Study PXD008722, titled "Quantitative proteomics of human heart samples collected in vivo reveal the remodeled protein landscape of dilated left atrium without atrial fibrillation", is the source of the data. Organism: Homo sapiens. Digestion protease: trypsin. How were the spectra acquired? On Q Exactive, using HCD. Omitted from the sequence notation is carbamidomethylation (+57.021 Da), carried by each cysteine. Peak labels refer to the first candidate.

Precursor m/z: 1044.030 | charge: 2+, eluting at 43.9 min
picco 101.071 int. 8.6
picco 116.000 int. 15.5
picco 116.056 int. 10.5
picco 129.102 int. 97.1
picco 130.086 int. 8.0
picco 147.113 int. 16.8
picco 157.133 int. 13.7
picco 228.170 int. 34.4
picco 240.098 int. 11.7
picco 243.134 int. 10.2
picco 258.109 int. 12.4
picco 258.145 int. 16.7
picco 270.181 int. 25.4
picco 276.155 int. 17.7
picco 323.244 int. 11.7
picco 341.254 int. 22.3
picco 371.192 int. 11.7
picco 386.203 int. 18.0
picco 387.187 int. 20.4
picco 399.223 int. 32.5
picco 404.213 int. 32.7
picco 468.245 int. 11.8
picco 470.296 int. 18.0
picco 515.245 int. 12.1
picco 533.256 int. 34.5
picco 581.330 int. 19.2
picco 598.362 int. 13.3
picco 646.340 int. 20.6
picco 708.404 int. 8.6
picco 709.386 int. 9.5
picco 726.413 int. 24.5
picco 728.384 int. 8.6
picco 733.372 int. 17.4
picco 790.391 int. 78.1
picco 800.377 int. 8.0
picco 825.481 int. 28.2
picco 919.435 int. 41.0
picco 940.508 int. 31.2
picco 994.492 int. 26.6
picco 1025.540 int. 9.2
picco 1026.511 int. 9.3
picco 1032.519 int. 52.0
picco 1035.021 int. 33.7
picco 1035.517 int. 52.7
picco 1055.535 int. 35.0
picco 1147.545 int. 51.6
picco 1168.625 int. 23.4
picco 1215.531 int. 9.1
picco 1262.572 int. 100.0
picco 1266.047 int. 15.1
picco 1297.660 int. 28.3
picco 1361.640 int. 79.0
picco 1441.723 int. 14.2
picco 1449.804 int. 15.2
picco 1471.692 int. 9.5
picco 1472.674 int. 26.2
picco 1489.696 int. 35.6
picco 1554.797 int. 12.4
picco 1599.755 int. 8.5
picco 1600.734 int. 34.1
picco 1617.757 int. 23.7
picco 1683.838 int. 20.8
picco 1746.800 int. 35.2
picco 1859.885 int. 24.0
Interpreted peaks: 147.113 (y1), 276.155 (y2), 404.213 (y3), 533.256 (y4), 646.340 (y5), 733.372 (y6), 790.391 (y7), 919.435 (y8), 1032.519 (y9), 1147.545 (y10), 1262.572 (y11), 1361.640 (y12), 1489.696 (y13), 1617.757 (y14), 1746.800 (y15), 1859.885 (y16), 994.492 (y17++), 228.170 (b2), 341.254 (b3), 470.296 (b4), 726.413 (b6), 825.481 (b7), 940.508 (b8), 1055.535 (b9), 1168.625 (b10), 1297.660 (b11), 1441.723 (b13), 1554.797 (b14), 1683.838 (b15), 129.102 (y1-H2O), 130.086 (y1-NH3), 258.145 (y2-H2O), 386.203 (y3-H2O), 387.187 (y3-NH3), 515.245 (y4-H2O), 1471.692 (y13-H2O), 1472.674 (y13-NH3), 1599.755 (y14-H2O), 1600.734 (y14-NH3), 800.377 (y14-H2O++), 323.244 (b3-H2O), 581.330 (b5-NH3), 708.404 (b6-H2O), 709.386 (b6-NH3), 1035.021 (precursor-H2O++), 1035.517 (precursor-NH3++), 240.098 (int(EQ-H2O)), 243.134 (int(LE)), 258.109 (int(EQ)), 371.192 (int(LEQ)), 101.071 (Imm-Q)
Hits:
* VKLEQQVDDLEGSLEQEK 0.99
Elemental formula: C88H147N23O35
Calculated monoisotopic mass: 2086.0430 Da
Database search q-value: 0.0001
Observed mass: 2086.045 Da